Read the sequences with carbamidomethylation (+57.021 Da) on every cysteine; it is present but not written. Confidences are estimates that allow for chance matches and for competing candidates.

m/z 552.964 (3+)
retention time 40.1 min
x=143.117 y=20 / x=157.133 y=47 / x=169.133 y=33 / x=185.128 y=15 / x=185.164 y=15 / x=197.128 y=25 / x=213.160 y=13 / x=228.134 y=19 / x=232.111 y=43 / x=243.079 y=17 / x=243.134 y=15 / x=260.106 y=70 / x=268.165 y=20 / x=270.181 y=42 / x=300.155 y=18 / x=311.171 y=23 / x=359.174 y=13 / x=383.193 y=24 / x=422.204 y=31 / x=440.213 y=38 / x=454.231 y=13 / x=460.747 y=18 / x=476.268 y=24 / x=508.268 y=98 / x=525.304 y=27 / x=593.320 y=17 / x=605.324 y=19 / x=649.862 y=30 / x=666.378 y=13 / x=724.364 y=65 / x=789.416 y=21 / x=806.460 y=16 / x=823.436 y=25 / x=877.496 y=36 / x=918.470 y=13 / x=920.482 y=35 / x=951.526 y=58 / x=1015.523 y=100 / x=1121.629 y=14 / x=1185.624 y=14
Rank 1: VCVLGLPEELM[Oxidation]RPK
Estimated probability: 0.90
PTMs: oxidation on M11
Chemical formula: C72H125N19O21S2
Share of listed intensity explained: 48%
Backbone bonds with an ion: 6 of 13
Protein: Ribosomal RNA-processing protein 12 (RRP12, Q12754)
Organism: Saccharomyces cerevisiae
Measured neutral mass: 1655.870 Da
Residues the ladder does not order: V1-C2, G5-L6, E9-K14
What each peak is: 789.416 is y6, 918.470 is y7, 1015.523 is y8, 508.268 is y8++, 1185.624 is y10, 593.320 is y10++, 649.862 is y11++, 260.106 is b2, 359.174 is b3, 951.526 is y8-CH4SO, 476.268 is y8-CH4SO++, 1121.629 is y10-CH4SO, 232.111 is a2, 268.165 is int(GLP), 270.181 is int(VLG)

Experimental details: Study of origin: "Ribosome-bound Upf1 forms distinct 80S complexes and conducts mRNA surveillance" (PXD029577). The sample originates from Saccharomyces cerevisiae. Sample conditions: method: Orbitrap Fusion Lumos, C-terminal FLAG tag dataset. The proteins underwent trypsin digestion.